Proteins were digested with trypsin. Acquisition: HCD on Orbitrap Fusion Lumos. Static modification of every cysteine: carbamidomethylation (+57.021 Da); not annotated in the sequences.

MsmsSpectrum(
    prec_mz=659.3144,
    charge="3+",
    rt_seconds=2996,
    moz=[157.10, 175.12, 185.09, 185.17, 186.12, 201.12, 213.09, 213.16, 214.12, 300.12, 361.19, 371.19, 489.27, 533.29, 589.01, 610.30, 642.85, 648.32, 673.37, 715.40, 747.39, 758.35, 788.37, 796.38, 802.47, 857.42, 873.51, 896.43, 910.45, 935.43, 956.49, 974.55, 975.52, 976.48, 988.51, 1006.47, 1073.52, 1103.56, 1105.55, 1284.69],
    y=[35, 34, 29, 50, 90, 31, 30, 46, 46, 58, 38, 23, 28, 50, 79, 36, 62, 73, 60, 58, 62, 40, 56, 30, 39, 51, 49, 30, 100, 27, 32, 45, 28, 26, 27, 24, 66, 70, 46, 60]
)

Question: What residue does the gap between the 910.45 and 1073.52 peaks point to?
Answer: The peaks are 163.07 apart, matching tyrosine (Y) with residue mass 163.06.

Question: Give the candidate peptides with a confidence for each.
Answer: SPDVFDNKYYVDLMNR
Match confidence: 99%

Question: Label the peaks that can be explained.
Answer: a2 (157.10), y1 (175.12), b2 (185.09), b3 (300.12), y4 (533.29), y5 (648.32), y6 (747.39), y14++ (896.43), y7 (910.45), y8 (1073.52)
Probably co-isolated: NVFVVFYSGER (2+), giving b2 (214.12), b3 (361.19), y6 (758.35), y7 (857.42), b8 (956.49), y9 (1103.56)